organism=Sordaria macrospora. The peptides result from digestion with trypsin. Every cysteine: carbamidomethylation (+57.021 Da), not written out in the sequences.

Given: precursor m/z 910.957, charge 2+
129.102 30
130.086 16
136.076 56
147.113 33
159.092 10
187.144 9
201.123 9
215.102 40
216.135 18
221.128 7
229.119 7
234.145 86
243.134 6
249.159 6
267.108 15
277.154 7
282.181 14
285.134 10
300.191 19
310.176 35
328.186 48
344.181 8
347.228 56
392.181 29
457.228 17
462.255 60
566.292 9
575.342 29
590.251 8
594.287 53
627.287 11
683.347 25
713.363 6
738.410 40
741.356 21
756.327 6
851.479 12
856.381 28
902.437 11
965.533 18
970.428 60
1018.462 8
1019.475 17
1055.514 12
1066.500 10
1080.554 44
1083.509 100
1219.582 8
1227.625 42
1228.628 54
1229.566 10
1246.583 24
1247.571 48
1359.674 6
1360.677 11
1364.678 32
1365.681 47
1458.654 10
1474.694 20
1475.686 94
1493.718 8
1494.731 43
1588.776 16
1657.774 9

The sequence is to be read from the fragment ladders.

The precursor appears at m/z 910.957 with charge 2+; its neutral mass is 1819.899 Da.

Series: y; read from: C-terminus; start: water plus a proton (19.018):
y1 147.113: +128.095 = K
y2 234.145: +87.032 = S
y3 347.228: +113.083 = L/I
y4 462.255: +115.027 = D
y5 575.342: +113.087 = L/I
y6 738.410: +163.068 = Y
y7 851.479: +113.069 = L/I
y8 965.533: +114.054 = N
y9 1080.554: +115.021 = D
y10 1227.625: +147.071 = F
y11 1364.678: +137.053 = H
y12 1493.718: +129.040 = E
Final y -> MH+: 327.19 = a stretch of undetermined residues

Reading the b ions from the N-terminus, with a proton (1.007) as the start:
b2 215.102: +214.095 = a gap, perhaps D + V
b3 328.186: +113.084 = L/I
b4 457.228: +129.042 = E
b5 594.287: +137.059 = H
b6 741.356: +147.069 = F
b7 856.381: +115.025 = D
b8 970.428: +114.047 = N
b9 1083.509: +113.081 = L/I
b10 1246.583: +163.074 = Y
b11 1359.674: +113.091 = L/I
b12 1474.694: +115.020 = D
The whole peptide (MH+ - H2O) lies 328.20 above the last b ion, matching a stretch of undetermined residues

These singly charged ions give only part of the sequence: <gap 214.095>LEHFDNLYLDLSK. Leu and Ile weigh the same, so both are written L.

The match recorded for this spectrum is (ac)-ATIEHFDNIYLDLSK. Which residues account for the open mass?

214.095 = (ac)-AT (calculated 214.095)
The whole peptide comes to 1819.899 Da, against 1819.899 measured.

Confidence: high, 99%
Marked peaks: y1 (147.113); y2 (234.145); y3 (347.228); y4 (462.255); y5 (575.342); y6 (738.410); y7 (851.479); y8 (965.533); y9 (1080.554); y10 (1227.625); y11 (1364.678); y12 (1493.718); b2 (215.102); b3 (328.186); b4 (457.228); b5 (594.287); b6 (741.356); b7 (856.381); b8 (970.428); b9 (1083.509); b10 (1246.583); b11 (1359.674); b12 (1474.694); y1-18 (129.102); y1-17 (130.086); y2-18 (216.135); b3-18 (310.176); b14-17 (1657.774); a3 (300.191); a5 (566.292); a6 (713.363); a9 (1055.514); precursor-17^2 (902.437); internal LS (201.123); internal LD (229.119); internal IE (243.134); internal IY-28 (249.159); internal EH (267.108); internal IY (277.154); internal HF (285.134); internal TIE (344.181); internal YLD (392.181); Y immonium (136.076); y10 M+1 (1228.628); y11 M+1 (1365.681)